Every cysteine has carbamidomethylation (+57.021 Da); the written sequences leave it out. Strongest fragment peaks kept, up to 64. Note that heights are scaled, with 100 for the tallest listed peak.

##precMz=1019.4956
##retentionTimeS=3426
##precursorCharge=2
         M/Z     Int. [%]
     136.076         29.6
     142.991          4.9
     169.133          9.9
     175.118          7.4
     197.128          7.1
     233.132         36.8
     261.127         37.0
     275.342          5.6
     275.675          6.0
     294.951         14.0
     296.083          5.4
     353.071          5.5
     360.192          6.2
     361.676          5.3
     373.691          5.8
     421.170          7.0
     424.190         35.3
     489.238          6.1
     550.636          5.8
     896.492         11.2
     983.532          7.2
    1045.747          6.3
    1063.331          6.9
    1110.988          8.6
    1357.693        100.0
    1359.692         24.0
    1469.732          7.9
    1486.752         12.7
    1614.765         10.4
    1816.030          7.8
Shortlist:
1) M(ox)LYEQPNYSGLQYFLR (90%)
Mods: oxidation on M1 | Precursor error: +4.9 ppm | Explained intensity: 64% | Backbone bonds with an ion: 6 of 15 | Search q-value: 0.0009 | From protein: Gamma-crystallin D (CRYGD, P07320) | Location: 44-59 | Neutral mass: 2036.977 Da | Specificity: one end was not made by the enzyme | Order not fixed by the main ion series: M1-L2, E4-Q5, P6-Y8, G10-L15
Explained peaks: 175.118 -> y1+ +R, 896.492 -> y7+, 983.532 -> y8+ +S, 1357.693 -> y11+ +PNY, 261.127 -> b2+ +M(ox)L, 424.190 -> b3+ +Y, 197.128 -> b2-CH4SO+, 360.192 -> b3-CH4SO+, 233.132 -> a2+, 421.170 -> int. YEQ, 136.076 -> immonium Y

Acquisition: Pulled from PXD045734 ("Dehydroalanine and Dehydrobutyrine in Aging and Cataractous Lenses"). Sample: Homo sapiens. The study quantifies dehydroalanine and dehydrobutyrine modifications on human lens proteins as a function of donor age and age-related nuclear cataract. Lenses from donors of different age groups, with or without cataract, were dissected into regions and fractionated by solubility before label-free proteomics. Experimental condition: material: lens fiber cells; extract: urea-insoluble fraction; lens region: cortex. Digestion protease: trypsin. These are HCD spectra acquired on Q Exactive.